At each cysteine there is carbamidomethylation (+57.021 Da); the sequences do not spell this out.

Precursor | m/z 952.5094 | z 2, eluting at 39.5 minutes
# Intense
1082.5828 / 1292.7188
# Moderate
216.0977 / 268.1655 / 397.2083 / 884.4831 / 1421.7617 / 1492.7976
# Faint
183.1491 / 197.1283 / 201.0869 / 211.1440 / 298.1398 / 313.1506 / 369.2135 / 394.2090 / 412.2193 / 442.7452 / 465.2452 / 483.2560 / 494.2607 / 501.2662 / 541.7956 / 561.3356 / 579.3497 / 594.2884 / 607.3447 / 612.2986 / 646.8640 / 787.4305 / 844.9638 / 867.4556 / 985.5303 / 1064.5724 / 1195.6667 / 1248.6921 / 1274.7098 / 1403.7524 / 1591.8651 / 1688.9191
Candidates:
* SQPVAEPLPTPPESSVLR [0.99]
Mods: none
Theoretical neutral mass: 1903.0051 Da
Mass error: -0.4 ppm
Matched intensity: 95%
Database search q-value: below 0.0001
Protein's organism: Chaetomium thermophilum
Order not shown by the fragments: S1-Q2, P12-E13, S14-R18
Fragment ions:
1292.7188  y12
1082.5828  y10
397.2083  internal PVAE
884.4831  y8
1492.7976  y14
1421.7617  y13
268.1655  internal PVA
216.0977  b2
197.1283  internal PV
844.9638  y16^2+
1688.9191  y16
1195.6667  y11
612.2986  b6
607.3447  internal PVAEPL
594.2884  b6-18
541.7956  y10^2+
412.2193  b4
483.2560  b5
313.1506  b3
561.3356  y5
1403.7524  y13-18
867.4556  y8-17
201.0869  internal AE
465.2452  b5-18
1274.7098  y12-18
494.2607  internal PVAEP
787.4305  y7
394.2090  b4-18
985.5303  y9
298.1398  internal AEP
1591.8651  y15
1064.5724  y10-18
646.8640  y12^2+
211.1440  internal PL
183.1491  internal PL-28

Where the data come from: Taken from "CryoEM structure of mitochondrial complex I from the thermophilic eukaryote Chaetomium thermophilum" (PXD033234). The sample analysed here came from Thermochaetoides thermophila. Recorded for this sample: material: purified mitochondrial complex I. The enzyme used for digestion was trypsin. Instrument: Orbitrap Fusion Lumos, HCD.